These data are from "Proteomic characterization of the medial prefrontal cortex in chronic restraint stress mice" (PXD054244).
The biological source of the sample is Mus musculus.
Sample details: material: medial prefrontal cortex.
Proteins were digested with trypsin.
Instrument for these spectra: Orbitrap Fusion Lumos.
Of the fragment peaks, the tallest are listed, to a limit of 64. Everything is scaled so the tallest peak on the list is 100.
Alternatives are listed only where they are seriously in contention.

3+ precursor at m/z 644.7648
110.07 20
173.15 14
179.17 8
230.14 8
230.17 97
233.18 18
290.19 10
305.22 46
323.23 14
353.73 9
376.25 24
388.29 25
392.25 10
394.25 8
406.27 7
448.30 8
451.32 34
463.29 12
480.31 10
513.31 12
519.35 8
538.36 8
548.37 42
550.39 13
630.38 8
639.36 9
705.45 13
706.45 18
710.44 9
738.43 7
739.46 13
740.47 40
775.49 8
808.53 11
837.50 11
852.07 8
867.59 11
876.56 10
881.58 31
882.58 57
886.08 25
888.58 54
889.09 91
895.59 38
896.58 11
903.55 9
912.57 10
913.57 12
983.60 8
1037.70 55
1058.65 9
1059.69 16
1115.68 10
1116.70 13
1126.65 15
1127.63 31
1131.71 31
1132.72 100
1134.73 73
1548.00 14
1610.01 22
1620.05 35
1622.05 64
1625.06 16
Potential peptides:
  (+304.21)-SAK(+304.21)PGK(+304.21)K(+304.21)	90%
Chemical formula: C63[13C]28H158N14[15N]8O21; Calculated mass: 1931.2674 Da; Share of listed intensity explained: 15%; Observed mass: 1931.273 Da; Residues whose order the peaks leave open: P4-K6
Identified fragments:
110.07 20 none
173.15 14 none
179.17 8 none
230.14 8 none
230.17 97 none
233.18 18 none
290.19 10 none
305.22 46 whole tag
323.23 14 none
353.73 9 none
376.25 24 none
388.29 25 none
392.25 10 b1
394.25 8 none
406.27 7 none
448.30 8 b3++
451.32 34 y1
463.29 12 b2
480.31 10 none
513.31 12 none
519.35 8 y4++
538.36 8 none
548.37 42 none
550.39 13 none
630.38 8 none
639.36 9 none
705.45 13 none
706.45 18 none
710.44 9 none
738.43 7 none
739.46 13 none
740.47 40 none
775.49 8 none
808.53 11 none
837.50 11 none
852.07 8 none
867.59 11 a3
876.56 10 none
881.58 31 none
882.58 57 none
886.08 25 none
888.58 54 none
889.09 91 none
895.59 38 b3
896.58 11 none
903.55 9 none
912.57 10 none
913.57 12 none
983.60 8 none
1037.70 55 y4
1058.65 9 none
1059.69 16 none
1115.68 10 none
1116.70 13 none
1126.65 15 none
1127.63 31 none
1131.71 31 none
1132.72 100 none
1134.73 73 none
1548.00 14 none
1610.01 22 none
1620.05 35 none
1622.05 64 none
1625.06 16 none